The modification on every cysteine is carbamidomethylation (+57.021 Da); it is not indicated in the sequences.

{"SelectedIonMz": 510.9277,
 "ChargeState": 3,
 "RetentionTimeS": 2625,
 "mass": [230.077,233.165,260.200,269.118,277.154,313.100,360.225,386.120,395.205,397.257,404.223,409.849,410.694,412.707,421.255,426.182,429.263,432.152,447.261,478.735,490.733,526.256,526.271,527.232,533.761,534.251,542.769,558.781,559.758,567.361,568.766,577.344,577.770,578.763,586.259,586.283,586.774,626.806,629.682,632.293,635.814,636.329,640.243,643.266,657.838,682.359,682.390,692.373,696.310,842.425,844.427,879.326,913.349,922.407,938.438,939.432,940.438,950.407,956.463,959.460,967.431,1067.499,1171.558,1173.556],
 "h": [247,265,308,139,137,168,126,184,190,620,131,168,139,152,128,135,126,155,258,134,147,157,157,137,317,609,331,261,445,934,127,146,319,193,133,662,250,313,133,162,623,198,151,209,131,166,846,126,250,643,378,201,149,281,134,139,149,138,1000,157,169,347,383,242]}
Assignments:
260.200 y2
397.257 y3
567.361 y5
682.390 y6
842.425 y7
956.463 y8
478.735 y8(2+)
542.769 y9(2+)
1171.558 y10
586.283 y10(2+)
635.814 y11(2+)
360.225 b3
447.261 b4
412.707 y7-H2O(2+)
938.438 y8-H2O
939.432 y8-NH3
1067.499 y9-NH3
533.761 y9-H2O(2+)
534.251 y9-NH3(2+)
577.770 y10-NH3(2+)
626.806 y11-H2O(2+)
233.165 a2
421.255 internal GLHL
940.438 y8-NH3 isotope
Likeliest peptide: FLVSQNCDGLHLK
Probability correct: 99%
Modified residues: only the fixed ones | Molecular formula: C67H107N19O20S | Monoisotopic mass: 1529.7660 Da | Error: -3.1 ppm | Bonds covered: 9 of 12 | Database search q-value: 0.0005 | Precursor neutral mass: 1529.761 Da

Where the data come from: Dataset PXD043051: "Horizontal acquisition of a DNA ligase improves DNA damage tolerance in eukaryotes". Taxon: Adineta vaga. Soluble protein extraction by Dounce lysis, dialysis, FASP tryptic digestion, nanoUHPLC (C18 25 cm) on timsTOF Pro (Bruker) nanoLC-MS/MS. Conditions of this sample: material: whole animal soluble protein extract. Enzyme: trypsin. What were the spectra measured on? timsTOF Pro.